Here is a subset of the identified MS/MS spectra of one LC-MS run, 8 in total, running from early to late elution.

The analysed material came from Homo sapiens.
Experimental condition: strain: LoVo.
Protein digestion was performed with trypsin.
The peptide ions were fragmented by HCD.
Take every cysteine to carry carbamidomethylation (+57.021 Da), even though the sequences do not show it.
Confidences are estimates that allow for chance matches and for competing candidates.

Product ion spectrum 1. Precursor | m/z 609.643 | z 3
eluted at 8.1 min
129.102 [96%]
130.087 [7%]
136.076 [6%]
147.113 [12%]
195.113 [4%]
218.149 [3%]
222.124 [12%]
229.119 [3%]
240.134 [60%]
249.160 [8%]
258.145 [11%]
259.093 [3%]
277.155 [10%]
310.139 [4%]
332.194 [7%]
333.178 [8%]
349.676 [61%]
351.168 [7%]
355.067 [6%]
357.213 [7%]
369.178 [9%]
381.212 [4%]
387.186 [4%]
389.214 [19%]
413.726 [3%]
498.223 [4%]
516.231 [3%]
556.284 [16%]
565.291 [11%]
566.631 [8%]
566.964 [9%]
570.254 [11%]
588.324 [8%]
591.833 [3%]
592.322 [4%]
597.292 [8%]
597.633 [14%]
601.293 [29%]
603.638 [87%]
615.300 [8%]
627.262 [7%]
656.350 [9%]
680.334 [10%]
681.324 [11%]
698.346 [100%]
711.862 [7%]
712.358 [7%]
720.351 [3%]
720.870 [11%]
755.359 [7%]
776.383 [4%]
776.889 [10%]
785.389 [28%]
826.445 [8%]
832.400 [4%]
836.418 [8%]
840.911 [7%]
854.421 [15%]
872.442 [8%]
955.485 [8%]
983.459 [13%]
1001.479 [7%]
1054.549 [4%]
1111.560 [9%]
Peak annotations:
- 147.11: y1 +K
- 389.21: y3 +NQ
- 195.11: y3++
- 601.29: y5 +PD
- 698.35: y6 +P
- 349.68: y6++
- 826.45: y7 +K
- 413.73: y7++
- 955.49: y8 +E
- 1054.55: y9 +V
- 591.83: y10++ +K
- 656.35: y11++ +E
- 720.87: y12++ +E
- 785.39: y13++ +E
- 566.63: y14+++ +K
- 258.15: b2 +EK
- 387.19: b3 +E
- 516.23: b4 +E
- 872.44: b7 +EKV
- 1001.48: b8 +E
- 565.29: b9++ +K
- 776.89: b13++
- 840.91: b14++ +Q
- 129.10: y1-H2O
- 130.09: y1-NH3
- 680.33: y6-H2O
- 681.32: y6-NH3
- 711.86: y12-H2O++
- 712.36: y12-NH3++
- 776.38: y13-H2O++
- 240.13: b2-H2O
- 369.18: b3-H2O
- 498.22: b4-H2O
- 627.26: b5-H2O
- 755.36: b6-H2O
- 854.42: b7-H2O
- 983.46: b8-H2O
- 1111.56: b9-H2O
- 556.28: b9-H2O++
- 832.40: b14-NH3++
- 603.64: p-H2O+++
- 229.12: internal VE
- 259.09: internal EE
- 310.14: internal PPD
- 357.21: internal EKV
- 566.96: y14+++ 13C
Call: EKEEEKVEKPPDNQK (high, 99%)
Explained intensity: 85%
Bond coverage: 13 of 14
Residues the ladder does not order: P11-D12

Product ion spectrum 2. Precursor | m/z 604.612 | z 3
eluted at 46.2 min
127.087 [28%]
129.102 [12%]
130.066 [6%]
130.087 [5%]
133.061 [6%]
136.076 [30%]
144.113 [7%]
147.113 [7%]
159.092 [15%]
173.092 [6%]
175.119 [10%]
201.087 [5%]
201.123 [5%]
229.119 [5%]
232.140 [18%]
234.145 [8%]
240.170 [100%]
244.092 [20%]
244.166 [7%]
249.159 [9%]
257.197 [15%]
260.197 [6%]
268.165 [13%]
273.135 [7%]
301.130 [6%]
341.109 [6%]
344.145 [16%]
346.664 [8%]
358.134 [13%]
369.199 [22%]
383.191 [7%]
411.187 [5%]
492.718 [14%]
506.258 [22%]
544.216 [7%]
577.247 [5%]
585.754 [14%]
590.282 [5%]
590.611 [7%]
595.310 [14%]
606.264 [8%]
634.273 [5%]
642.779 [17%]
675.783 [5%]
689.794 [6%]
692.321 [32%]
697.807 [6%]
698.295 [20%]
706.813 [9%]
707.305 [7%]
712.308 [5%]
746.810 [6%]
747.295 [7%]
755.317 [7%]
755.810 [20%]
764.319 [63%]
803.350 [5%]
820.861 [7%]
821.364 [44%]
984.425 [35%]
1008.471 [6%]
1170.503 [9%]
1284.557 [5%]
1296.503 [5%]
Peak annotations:
- 175.12: y1 +R
- 232.14: y2 +G
- 369.20: y3 +H
- 506.26: y4 +H
- 692.32: y6 +GE
- 346.66: y6++
- 821.36: y7 +E
- 411.19: y7++
- 984.43: y8 +Y
- 492.72: y8++
- 1170.50: y9 +W
- 585.75: y9++
- 1284.56: y10 +N
- 642.78: y10++
- 706.81: y11++ +Q
- 764.32: y12++ +D
- 820.86: y13++ +I
- 803.35: y7-H2O
- 577.25: y9-NH3++
- 697.81: y11-H2O++
- 698.30: y11-NH3++
- 755.32: y12-H2O++
- 755.81: y12-NH3++
- 268.17: b2-NH3
- 383.19: b3-NH3
- 144.11: a1
- 257.20: a2
- 201.12: internal ID-CO
- 229.12: internal ID
- 244.09: internal DQ
- 273.14: internal NW-CO
- 301.13: internal NW
- 358.13: internal DQN
- 544.22: internal DQNW
- 136.08: immonium Y
- 159.09: immonium W
Call: (+43.01)-KIDQNWYEGEHHGR (high, 99%)
Explained intensity: 64%
Bond coverage: 12 of 13
Residues the ladder does not order: G9-E10

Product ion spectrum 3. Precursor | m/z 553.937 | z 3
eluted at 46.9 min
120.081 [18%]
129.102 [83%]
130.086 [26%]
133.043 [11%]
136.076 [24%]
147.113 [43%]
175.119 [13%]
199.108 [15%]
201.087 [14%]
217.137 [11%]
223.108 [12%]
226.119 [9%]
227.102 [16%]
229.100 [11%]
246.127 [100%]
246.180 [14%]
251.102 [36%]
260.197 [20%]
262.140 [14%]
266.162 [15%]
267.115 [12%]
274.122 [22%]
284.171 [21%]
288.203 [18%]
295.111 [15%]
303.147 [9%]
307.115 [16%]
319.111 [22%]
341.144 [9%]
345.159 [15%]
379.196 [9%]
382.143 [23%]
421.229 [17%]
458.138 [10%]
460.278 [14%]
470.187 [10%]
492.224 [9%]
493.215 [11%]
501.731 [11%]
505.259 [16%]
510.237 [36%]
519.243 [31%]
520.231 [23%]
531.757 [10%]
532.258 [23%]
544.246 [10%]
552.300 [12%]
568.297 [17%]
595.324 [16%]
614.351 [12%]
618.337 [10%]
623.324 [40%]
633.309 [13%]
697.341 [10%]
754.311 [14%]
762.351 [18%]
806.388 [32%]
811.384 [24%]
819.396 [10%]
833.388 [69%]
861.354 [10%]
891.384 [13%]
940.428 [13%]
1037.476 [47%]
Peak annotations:
- 147.11: y1 +K
- 284.17: y2 +H
- 421.23: y3 +H
- 568.30: y4 +F
- 697.34: y5 +E
- 811.38: y6 +N
- 940.43: y7 +E
- 1037.48: y8 +P
- 519.24: y8++
- 379.20: b3 +KSY
- 510.24: b4 +M
- 623.32: b5 +I
- 129.10: y1-H2O
- 130.09: y1-NH3
- 266.16: y2-H2O
- 199.11: b2-NH3
- 492.22: b4-H2O
- 493.22: b4-NH3
- 595.32: a5
- 341.14: internal PEN
- 382.14: internal SYM
- 470.19: internal PENE
- 754.31: internal PENEFH
- 120.08: immonium F
- 136.08: immonium Y
Call: KSYMIPENEFHHK (high, 99%)
Explained intensity: 44%
Bond coverage: 10 of 12
Residues the ladder does not order: K1-Y3

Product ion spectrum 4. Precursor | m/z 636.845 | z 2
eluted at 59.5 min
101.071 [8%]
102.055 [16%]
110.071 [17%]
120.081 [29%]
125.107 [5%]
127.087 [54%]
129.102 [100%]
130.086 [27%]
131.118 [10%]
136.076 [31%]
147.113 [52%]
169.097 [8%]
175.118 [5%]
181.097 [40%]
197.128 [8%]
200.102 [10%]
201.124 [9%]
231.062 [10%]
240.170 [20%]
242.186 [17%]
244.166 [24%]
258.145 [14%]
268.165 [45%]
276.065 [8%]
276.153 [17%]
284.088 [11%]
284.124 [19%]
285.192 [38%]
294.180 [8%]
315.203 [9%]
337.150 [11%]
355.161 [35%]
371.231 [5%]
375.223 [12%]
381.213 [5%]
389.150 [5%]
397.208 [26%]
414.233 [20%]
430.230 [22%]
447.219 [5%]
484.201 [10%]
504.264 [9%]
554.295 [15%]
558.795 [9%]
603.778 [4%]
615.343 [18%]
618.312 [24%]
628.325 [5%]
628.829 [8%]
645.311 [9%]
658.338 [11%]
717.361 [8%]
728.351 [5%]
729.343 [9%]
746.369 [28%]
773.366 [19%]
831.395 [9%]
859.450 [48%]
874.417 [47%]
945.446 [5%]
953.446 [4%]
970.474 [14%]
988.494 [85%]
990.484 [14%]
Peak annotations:
- 147.11: y1 +K
- 276.15: y2 +E
- 375.22: y3 +V
- 504.26: y4 +E
- 618.31: y5 +N
- 746.37: y6 +Q
- 859.45: y7 +L
- 430.23: y7++
- 988.49: y8 +E
- 558.80: y9++ +K
- 285.19: b2 +(+43.01)-LK
- 414.23: b3 +E
- 130.09: y1-NH3
- 258.15: y2-H2O
- 728.35: y6-H2O
- 729.34: y6-NH3
- 970.47: y8-H2O
- 268.17: b2-NH3
- 397.21: b3-NH3
- 129.10: a1
- 628.33: p-NH3++
- 371.23: internal KEL
- 101.07: immonium Q
- 102.06: immonium E
Call: (+43.01)-LKELQNEVEK (high, 99%)
Explained intensity: 52%
Bond coverage: 9 of 9
Residues the ladder does not order: none

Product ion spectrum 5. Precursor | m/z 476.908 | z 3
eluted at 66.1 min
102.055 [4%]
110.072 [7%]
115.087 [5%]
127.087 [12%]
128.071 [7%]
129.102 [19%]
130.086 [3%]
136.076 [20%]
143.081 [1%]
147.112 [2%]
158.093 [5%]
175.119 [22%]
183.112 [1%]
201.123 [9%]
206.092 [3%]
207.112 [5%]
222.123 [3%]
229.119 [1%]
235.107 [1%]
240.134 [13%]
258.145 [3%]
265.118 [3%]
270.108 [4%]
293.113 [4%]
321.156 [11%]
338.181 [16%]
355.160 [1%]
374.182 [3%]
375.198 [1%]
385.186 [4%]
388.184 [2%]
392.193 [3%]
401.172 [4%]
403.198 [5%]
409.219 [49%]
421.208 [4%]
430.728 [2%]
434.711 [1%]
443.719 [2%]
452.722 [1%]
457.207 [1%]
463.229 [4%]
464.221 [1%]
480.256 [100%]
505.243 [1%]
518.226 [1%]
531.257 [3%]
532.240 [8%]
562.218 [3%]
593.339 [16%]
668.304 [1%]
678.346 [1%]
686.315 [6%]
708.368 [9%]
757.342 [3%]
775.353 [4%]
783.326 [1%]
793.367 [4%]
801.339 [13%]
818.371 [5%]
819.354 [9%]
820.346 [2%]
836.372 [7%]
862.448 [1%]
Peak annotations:
- 175.12: y1 +R
- 338.18: y2 +Y
- 409.22: y3 +A
- 480.26: y4 +A
- 593.34: y5 +I
- 708.37: y6 +D
- 258.15: b2 +EK
- 421.21: b3 +Y
- 836.37: b6 +EK(+43.01)D
- 158.09: y1-NH3
- 321.16: y2-NH3
- 392.19: y3-NH3
- 463.23: y4-NH3
- 862.45: y7-NH3
- 240.13: b2-H2O
- 403.20: b3-H2O
- 532.24: b4-H2O
- 818.37: b6-H2O
- 819.35: b6-NH3
- 102.06: a1
- 115.09: internal AA-CO
- 143.08: internal AA
- 201.12: internal DI-CO
- 207.11: internal AY-CO
- 229.12: internal DI
- 235.11: internal AY
- 265.12: internal YE-CO
- 293.11: internal YE
- 136.08: immonium Y
Call: EKYEK(+43.01)DIAAYR (high, 99%)
Explained intensity: 73%
Bond coverage: 8 of 10
Residues the ladder does not order: E1-K2, E4-K5

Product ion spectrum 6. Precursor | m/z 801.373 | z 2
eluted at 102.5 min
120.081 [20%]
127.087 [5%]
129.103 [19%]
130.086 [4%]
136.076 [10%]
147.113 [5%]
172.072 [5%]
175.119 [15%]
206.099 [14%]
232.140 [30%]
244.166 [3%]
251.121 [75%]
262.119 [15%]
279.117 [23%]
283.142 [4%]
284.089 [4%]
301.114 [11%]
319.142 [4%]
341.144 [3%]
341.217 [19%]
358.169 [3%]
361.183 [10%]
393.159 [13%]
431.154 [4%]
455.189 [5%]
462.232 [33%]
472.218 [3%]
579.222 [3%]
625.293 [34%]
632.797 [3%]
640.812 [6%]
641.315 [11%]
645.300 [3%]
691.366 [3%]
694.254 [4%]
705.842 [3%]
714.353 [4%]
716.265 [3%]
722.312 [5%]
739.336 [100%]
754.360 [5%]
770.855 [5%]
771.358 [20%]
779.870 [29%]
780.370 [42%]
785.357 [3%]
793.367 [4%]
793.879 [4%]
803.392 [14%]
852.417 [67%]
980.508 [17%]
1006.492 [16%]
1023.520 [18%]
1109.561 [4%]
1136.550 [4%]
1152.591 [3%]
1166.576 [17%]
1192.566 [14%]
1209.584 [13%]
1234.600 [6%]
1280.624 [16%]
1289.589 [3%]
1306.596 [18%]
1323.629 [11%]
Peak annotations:
- 175.12: y1 +R
- 232.14: y2 +G
- 361.18: y3 +E
- 462.23: y4 +T
- 625.29: y5 +Y
- 739.34: y6 +N
- 852.42: y7 +I
- 980.51: y8 +K
- 1109.56: y9 +E
- 1166.58: y10 +G
- 1280.62: y11 +N
- 640.81: y11++
- 714.35: y12++ +F
- 722.31: y6-NH3
- 705.84: y12-NH3++
- 172.07: internal NG
- 262.12: internal FN
- 301.11: internal NGE
- 319.14: internal FNG
- 120.08: immonium F
- 136.08: immonium Y
Call: (+43.01)-MFNGEKINYTEGR (fairly high, 95%)
Explained intensity: 48%
Bond coverage: 12 of 12
Residues the ladder does not order: none

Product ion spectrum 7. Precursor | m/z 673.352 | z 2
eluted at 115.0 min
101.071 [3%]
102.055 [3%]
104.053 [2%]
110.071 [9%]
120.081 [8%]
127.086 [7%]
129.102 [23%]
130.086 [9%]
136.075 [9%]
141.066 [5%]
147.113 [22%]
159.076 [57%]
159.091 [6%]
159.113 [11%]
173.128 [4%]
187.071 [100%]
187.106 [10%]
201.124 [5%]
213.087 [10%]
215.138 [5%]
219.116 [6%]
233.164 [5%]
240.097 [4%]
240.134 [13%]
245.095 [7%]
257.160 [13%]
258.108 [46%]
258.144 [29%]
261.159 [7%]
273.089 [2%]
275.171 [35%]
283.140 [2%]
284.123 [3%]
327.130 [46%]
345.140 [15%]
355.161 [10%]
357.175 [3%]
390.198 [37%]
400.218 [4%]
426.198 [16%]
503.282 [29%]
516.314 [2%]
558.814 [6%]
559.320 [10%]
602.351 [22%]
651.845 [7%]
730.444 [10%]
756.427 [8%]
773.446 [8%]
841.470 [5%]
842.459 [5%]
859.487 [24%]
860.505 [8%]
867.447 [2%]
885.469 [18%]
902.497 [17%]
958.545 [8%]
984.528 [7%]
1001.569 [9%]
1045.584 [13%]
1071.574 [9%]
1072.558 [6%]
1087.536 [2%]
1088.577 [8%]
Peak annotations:
- 147.11: y1 +K
- 275.17: y2 +Q
- 390.20: y3 +D
- 503.28: y4 +L
- 602.35: y5 +V
- 773.45: y6 +K(+43.01)
- 902.50: y7 +E
- 1001.57: y8 +V
- 187.07: b2 +DA
- 258.11: b3 +A
- 345.14: b4 +S
- 129.10: y1-H2O
- 130.09: y1-NH3
- 257.16: y2-H2O
- 258.14: y2-NH3
- 756.43: y6-NH3
- 885.47: y7-NH3
- 984.53: y8-NH3
- 1071.57: y9-NH3
- 240.10: b3-H2O
- 327.13: b4-H2O
- 426.20: b5-H2O
- 159.08: a2
- 159.11: internal SV-CO
- 187.11: internal SV
- 357.18: internal LDQ
- 400.22: internal VEK(+43.01)
- 101.07: immonium Q
- 102.06: immonium E
Call: DAASVEK(+43.01)VLDQK (high, 99%)
Explained intensity: 72%
Bond coverage: 10 of 11
Residues the ladder does not order: D1-A2

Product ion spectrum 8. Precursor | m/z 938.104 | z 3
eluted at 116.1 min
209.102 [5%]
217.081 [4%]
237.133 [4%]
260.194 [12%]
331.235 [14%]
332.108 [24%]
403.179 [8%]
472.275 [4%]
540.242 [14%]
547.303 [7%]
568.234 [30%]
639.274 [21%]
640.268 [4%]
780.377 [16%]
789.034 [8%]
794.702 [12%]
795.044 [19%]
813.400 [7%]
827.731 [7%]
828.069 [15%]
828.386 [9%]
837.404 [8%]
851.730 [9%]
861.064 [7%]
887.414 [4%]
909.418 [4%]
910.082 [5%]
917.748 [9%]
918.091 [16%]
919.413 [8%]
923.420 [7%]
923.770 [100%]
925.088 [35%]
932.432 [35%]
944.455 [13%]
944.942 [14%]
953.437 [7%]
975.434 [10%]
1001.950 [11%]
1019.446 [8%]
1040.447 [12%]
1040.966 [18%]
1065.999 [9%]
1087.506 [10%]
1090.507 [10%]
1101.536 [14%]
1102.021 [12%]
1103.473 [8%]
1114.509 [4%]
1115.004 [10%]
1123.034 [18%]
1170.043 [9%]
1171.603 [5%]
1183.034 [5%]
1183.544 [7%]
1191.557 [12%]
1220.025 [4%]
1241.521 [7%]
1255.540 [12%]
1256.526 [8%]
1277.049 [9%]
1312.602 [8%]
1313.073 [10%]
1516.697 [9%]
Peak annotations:
- 260.19: y2 +IK
- 331.24: y3 +A
- 547.30: y5 +SE
- 1090.51: y9
- 1516.70: y14
- 887.41: y16++ +TR
- 944.46: y17++ +N
- 1001.95: y18++ +D
- 1087.51: y19++ +K(+43.01)
- 1123.03: y20++ +A
- 1191.56: y21++ +H
- 827.73: y22+++ +V
- 217.08: b2 +TD
- 332.11: b3 +D
- 568.23: b5 +VH
- 639.27: b6 +A
- 1040.45: b19++
- 1241.52: b22++ +WSE
- 1277.05: b23++ +A
- 975.43: y8-H2O
- 828.39: y15-NH3++
- 1114.51: y20-NH3++
- 1183.03: y21-NH3++
- 932.43: p-NH3+++
- 828.07: y22+++ 13C
- 1115.00: y20-NH3++ 13C
- 1183.54: y21-NH3++ 13C
Call: TDDVHAK(+43.01)DNTRPGANSPEMWSEAIK (fairly high, 90%); else (+43.01)-TDDVHAKDNTRPGANSPEMWSEAIK (very low, 10%)
Localization is not certain.
Explained intensity: 42%
Bond coverage: 14 of 24
Residues the ladder does not order: T1-D2, T10-R11, P12-S16, P17-M19, S21-E22, I24-K25